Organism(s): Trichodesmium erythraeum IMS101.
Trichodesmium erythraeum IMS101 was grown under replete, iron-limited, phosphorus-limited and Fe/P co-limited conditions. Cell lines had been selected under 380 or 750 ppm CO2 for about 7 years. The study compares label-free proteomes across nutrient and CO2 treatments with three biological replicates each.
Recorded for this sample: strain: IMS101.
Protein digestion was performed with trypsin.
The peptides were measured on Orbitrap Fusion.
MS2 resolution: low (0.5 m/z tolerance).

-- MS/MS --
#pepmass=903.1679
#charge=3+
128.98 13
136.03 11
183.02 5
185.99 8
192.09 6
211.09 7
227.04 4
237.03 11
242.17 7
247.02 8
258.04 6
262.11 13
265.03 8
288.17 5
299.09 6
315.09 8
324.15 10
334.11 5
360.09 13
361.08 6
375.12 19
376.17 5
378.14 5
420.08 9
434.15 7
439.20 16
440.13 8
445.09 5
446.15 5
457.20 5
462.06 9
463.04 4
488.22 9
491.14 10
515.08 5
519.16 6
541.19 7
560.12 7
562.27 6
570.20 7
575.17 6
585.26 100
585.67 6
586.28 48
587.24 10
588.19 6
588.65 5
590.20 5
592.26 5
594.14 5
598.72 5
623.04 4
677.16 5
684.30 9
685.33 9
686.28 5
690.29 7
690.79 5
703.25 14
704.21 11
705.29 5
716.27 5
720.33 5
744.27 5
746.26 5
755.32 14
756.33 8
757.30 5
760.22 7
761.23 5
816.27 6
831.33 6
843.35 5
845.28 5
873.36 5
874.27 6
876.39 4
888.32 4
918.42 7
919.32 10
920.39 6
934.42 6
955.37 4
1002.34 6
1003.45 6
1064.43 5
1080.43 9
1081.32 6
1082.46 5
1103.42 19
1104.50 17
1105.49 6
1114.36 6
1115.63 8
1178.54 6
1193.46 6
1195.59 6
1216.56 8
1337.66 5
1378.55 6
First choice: YTILKPC[+57.0215]GFLQGLIGQYAVPILDK (99%)
Mods: carbamidomethylation on C7
Molecular formula: C128H203N29O33S
Backbone bonds with an ion: 18 of 23
Source protein: NmrA-like (Tery_3162, Q10ZN4)
Residues the ladder does not order: Y1-T2, K5-P6, G8-F9, Q11-G12, D23-K24
Peak labels: y1-H2O (128.98) | Imm-Y (136.03) | a2 (237.03) | b2-H2O (247.02) | y2 (262.11) | b2 (265.03) | b3-H2O (360.09) | y3 (375.12) | y3+i (376.17) | b3 (378.14) | b7²⁺ (439.20) | y4 (488.22) | b4 (491.14) | y5 (585.26) | y6 (684.30) | y13-NH3²⁺ or y13-H2O²⁺ (685.33) | b6 (716.27) | b13²⁺ (746.26) | y7 (755.32) | y7+i (756.33) | b15²⁺ (831.33) | b7 (876.39) | y8 (918.42) | b9 (1080.43) | b9+i (1081.32) | y10 (1103.42) | y10+i (1104.50) | b10 (1193.46) | y11 (1216.56) | b12 (1378.55)